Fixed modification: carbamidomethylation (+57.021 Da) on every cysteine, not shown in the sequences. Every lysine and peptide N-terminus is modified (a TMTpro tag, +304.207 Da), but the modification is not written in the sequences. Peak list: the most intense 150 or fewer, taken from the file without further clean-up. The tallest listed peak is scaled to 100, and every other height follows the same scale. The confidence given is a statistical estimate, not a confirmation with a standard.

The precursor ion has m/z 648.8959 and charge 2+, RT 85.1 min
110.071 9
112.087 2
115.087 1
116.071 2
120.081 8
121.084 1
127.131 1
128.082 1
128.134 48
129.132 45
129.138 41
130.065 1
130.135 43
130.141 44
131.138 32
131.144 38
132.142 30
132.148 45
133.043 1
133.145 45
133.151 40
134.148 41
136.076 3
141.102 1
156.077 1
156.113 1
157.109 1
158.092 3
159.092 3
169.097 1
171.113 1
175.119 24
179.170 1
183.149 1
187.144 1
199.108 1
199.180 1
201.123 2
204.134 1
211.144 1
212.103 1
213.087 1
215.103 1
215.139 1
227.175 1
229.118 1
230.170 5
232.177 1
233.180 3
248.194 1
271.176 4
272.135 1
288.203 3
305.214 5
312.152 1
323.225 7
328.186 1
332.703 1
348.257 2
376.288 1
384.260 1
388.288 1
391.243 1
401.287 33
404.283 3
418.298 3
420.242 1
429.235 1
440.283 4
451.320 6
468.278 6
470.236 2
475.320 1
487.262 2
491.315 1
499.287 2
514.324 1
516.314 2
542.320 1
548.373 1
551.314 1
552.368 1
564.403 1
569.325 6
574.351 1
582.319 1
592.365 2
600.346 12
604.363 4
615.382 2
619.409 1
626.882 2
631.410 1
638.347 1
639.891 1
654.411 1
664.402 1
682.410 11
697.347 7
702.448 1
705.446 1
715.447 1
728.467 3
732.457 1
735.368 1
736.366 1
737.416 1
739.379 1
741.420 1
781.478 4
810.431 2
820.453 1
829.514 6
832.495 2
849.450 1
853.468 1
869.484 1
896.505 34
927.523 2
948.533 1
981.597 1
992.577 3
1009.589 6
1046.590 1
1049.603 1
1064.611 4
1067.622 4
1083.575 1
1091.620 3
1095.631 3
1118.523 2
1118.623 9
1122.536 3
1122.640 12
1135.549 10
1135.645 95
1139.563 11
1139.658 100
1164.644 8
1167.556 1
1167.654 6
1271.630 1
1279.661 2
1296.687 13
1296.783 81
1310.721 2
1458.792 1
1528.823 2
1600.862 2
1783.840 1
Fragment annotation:
175.119: y1+
288.203: y2+
401.287: y3+
516.314: y4+
615.382: y5+
728.467: y6+
829.514: y7+
468.278: b1+
569.325: b2+
682.410: b3+
781.478: b4+
896.505: b5+
1009.589: b6+
157.109: y1-H2O+
158.092: y1-NH3+
271.176: y2-NH3+
384.260: y3-NH3+
499.287: y4-NH3+
551.314: b2-H2O+
664.402: b3-H2O+
440.283: a1+
654.411: a3+
981.597: a6+
639.891: p-H2O++
1296.783: p+
328.186: internal LVD
429.235: internal TLVD
112.087: imm(R-NH3)
136.076: imm(Y)
305.214: tag ion
127.131: tag reporter
128.134: tag reporter
129.132: tag reporter
129.138: tag reporter
130.135: tag reporter
130.141: tag reporter
131.138: tag reporter
131.144: tag reporter
132.142: tag reporter
132.148: tag reporter
133.145: tag reporter
133.151: tag reporter
134.148: tag reporter
Rank 1: YTLVDILR
Match confidence: secure, 99%
Chemical formula: C54[13C]7H102N12[15N]2O16
Calculated monoisotopic mass: 1295.7774 Da
Mass error: -0.1 ppm
Matched intensity: 63%
Bond coverage: 7 of 7
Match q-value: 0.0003
Measured neutral mass: 1295.777 Da
Order not fixed by the main ion series: none

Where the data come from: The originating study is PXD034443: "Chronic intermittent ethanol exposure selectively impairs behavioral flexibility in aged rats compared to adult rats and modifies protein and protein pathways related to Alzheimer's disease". The origin of the sample is Rattus norvegicus. The sample: material: hippocampus; time: aged (70 weeks old at start); tmt mix: ethanol gavage and water gavage rats; fraction: 15. Digestion enzyme: trypsin. Acquisition instrument: Q Exactive HF.